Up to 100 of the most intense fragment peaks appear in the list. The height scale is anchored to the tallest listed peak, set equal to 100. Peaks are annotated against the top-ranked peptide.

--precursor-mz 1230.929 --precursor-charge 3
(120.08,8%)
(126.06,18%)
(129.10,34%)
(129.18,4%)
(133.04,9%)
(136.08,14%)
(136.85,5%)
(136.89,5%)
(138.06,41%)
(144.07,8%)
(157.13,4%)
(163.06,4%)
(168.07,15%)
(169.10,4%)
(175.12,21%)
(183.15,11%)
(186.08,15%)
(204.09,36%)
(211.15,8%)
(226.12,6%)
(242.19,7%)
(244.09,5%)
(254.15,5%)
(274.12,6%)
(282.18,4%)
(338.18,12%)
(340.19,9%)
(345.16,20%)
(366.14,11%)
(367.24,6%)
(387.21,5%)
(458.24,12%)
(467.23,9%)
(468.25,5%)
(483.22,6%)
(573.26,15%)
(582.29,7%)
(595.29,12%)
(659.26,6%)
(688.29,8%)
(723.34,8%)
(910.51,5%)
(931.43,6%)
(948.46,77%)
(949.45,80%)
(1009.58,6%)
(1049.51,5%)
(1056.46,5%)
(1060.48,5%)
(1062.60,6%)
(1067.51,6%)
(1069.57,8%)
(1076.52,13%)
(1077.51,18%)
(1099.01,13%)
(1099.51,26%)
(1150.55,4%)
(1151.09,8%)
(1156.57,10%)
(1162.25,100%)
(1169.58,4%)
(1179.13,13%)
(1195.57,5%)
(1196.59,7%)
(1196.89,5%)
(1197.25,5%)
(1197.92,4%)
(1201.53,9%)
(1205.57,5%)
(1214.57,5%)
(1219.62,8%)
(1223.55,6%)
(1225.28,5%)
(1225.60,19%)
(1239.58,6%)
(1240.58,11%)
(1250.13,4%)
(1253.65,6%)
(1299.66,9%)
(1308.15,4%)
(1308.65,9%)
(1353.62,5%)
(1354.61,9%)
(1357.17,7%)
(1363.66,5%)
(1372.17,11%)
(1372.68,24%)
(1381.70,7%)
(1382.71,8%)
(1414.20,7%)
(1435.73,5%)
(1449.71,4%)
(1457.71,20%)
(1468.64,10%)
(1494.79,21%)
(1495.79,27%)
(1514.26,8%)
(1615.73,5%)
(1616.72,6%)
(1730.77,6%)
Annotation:
- 949.45: y7 isotope
- 948.46: y7
- 1495.79: b13 isotope
- 1099.51: y17++ isotope
- 1372.68: b23++ isotope
- 1494.79: b13
- 175.12: y1
- 136.08: immonium Y
- 1099.01: y17++
- 1076.52: y8
- 338.18: y2
- 595.29: y4
- 1372.17: b23++
- 1468.64: y11
- 467.23: y3
- 340.19: int(PLE)
- 1308.65: b22++ isotope
- 723.34: y5
- 1382.71: b12 isotope
- 120.08: immonium F
- 582.29: int(PEQQV)
- 1381.70: b12
- 483.22: int(PEQQ)
- 1009.58: b9
- 1239.58: y9
- 1253.65: b11
- 931.43: y7-NH3
- 1616.72: y12 isotope
- 468.25: int(PLEQ)
- 1615.73: y12
- 1353.62: y10
- 910.51: b8
- 1308.15: b22++
- 1169.58: b20++
- 282.18: b3-H2O
- 169.10: b2-H2O
Peptide: VSLKPEQQVEDQLPLEQNFN[Deamidated]NYQPQQQEYR (confidence 0.70); or VSLKPEQQVEDQLPLEQNFNN[Deamidated]YQPQQQEYR (confidence 0.20)
Same sequence; the site is what is uncertain.
Protein: Putative cuticle protein (BmorCPR34, C0H6M6)
Residues: 22-51
Protein's organism: Bombyx mori

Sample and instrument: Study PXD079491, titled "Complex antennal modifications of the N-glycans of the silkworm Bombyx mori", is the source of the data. Derived from Bombyx mori. Sample details: extract: HILIC glycopeptide enrichment, trypsin in-solution digest. Digestion enzyme: trypsin. Acquisition: HCD on Q Exactive HF.